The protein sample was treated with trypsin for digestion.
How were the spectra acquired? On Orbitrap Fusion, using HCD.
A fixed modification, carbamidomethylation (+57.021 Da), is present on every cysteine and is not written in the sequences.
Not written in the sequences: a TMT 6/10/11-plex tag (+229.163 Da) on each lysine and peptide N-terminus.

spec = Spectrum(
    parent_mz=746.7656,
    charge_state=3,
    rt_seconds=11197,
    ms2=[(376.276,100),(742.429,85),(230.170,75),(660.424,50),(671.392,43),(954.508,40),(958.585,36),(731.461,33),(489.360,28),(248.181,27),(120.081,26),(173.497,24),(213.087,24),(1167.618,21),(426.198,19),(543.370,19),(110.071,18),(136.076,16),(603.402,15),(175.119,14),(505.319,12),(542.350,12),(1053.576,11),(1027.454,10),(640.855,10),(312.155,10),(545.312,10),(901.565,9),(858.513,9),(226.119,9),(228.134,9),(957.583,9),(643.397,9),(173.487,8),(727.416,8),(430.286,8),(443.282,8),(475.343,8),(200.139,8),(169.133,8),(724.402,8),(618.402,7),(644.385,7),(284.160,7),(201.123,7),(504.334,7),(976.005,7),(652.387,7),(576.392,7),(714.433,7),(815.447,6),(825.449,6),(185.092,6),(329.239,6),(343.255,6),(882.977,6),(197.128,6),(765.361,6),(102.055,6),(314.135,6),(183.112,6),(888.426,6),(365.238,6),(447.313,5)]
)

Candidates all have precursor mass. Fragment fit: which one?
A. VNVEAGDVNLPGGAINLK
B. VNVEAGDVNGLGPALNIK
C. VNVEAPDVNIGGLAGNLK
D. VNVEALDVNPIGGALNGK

C, peptide VNVEAPDVNIGGLAGNLK.

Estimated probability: 99%
Fragment annotation:
ion	m/z
y1	376.276
b5	742.429
whole tag	230.170
y4	660.424
b4	671.392
b7	954.508
y8	958.585
y5	731.461
y2	489.360
PD internal	213.087
b9	1167.618
PDVN internal	426.198
y3	603.402
b3	542.350
b8	1053.576
PDV internal	312.155
y7	901.565
NI internal	228.134
y4-NH3	643.397
b2	443.282
NI-CO internal	200.139
y5-NH3	714.433
PD-CO internal	185.092
b1	329.239
imm(E)	102.055
Likely interfering peptide: LSDVTLVPVSCSELEK, charge 3, m/z 745.42; its peaks: b2 430.286, y2 505.319, b3 545.312, y3 618.402, b4 644.385, b6 858.513, b7 957.583